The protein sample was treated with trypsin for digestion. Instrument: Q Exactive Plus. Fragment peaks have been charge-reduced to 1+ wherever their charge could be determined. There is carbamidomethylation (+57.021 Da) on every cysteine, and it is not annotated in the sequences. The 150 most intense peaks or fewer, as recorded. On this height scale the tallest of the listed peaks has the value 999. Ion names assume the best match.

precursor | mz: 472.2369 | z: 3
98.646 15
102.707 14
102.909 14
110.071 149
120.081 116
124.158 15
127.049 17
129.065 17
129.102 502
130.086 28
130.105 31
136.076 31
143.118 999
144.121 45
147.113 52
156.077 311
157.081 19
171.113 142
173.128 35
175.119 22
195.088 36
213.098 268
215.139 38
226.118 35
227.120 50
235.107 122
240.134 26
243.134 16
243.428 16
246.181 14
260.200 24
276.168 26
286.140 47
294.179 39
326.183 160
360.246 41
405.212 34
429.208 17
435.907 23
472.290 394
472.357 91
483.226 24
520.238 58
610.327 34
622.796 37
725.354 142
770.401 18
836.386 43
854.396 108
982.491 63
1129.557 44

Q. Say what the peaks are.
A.
156.08: y1
213.10: y2
326.18: y3
610.33: y6
725.35: y7
854.40: y8
982.49: y9
1129.56: y10
622.80: y11^2+
171.11: b2
286.14: b3
195.09: y2-H2O
836.39: y8-H2O
143.12: a2
276.17: int. FK
405.21: int. FKE
520.24: int. DFKE
110.07: immonium H
120.08: immonium F
144.12: a2 isotope
157.08: y1 isotope

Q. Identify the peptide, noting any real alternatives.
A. GIDFKEDGNILGH, probability 99%